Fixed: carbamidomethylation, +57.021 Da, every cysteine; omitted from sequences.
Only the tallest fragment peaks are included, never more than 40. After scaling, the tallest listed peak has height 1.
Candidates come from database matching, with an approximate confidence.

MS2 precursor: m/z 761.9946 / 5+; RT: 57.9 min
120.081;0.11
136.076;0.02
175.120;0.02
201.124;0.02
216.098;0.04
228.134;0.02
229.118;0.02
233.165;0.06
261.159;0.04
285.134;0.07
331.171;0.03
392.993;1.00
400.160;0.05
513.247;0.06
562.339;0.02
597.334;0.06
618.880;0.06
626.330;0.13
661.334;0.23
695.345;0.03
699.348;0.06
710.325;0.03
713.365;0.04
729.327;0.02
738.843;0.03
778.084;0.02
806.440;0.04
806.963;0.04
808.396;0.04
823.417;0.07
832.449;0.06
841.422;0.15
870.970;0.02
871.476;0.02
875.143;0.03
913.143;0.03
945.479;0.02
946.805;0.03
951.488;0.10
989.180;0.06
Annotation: 562.339 = y9^2+ | 618.880 = y10^2+ +L | 870.970 = y14^2+ | 913.143 = y22^3+ | 951.488 = y23^3+ +D | 989.180 = y24^3+ +L | 285.134 = b2 +FH | 400.160 = b3 +D | 513.247 = b4 +L | 626.330 = b5 +L | 713.365 = b6 +S | 841.422 = b7 +Q | 695.345 = b6-H2O | 823.417 = b7-H2O | 120.081 = F immonium | 136.076 = Y immonium | 871.476 = y14^2+ 13C
Candidate: FHDLLSQLDDQYSRFSLENNFLLQHNIRKSK
Match probability: 90%
PTMs: none | Calculated monoisotopic mass: 3804.9336 Da | Error: +0.8 ppm | Matched intensity: 35% | Protein match: Signal transducer and activator of transcription 1-alpha/beta (STAT1, P42224) | Species: Homo sapiens | Neutral mass: 3804.937 Da

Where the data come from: The biological source of the sample is Homo sapiens. The sample was digested using trypsin. Fragment ions were generated by HCD.